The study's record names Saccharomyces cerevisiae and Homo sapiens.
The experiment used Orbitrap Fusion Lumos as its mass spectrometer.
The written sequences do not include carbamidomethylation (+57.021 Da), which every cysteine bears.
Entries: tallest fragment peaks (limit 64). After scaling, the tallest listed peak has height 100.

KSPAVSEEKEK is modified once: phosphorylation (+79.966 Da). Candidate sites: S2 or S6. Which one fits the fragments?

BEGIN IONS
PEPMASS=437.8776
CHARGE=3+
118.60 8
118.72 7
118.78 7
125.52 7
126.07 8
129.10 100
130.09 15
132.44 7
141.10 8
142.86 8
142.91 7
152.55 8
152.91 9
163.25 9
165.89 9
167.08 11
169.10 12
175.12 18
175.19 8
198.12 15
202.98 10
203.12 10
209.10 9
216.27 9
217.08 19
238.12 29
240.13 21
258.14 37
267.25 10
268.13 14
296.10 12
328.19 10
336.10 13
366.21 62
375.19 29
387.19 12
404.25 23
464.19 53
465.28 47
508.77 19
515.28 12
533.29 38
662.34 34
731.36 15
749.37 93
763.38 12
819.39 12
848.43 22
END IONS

Position of the modification: S2. Written out: KS[Phospho]PAVSEEKEK. The modification must be on S2, not on S6, to fit y6²⁺ at 375.19, b4 at 464.19 and y6 at 749.37.

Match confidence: 99%
Identified fragments:
404.25 y3
533.29 y4
662.34 y5
749.37 y6
375.19 y6²⁺
848.43 y7
508.77 y9²⁺
296.10 b2
464.19 b4
129.10 y1-H2O
130.09 y1-NH3
258.14 y2-H2O
515.28 y4-H2O
731.36 y6-H2O
198.12 b2-H3PO4
366.21 b4-H3PO4
465.28 b5-H3PO4
141.10 PA-CO internal
169.10 PA internal
217.08 SE internal
336.10 S[Phospho]PA internal
387.19 EEK internal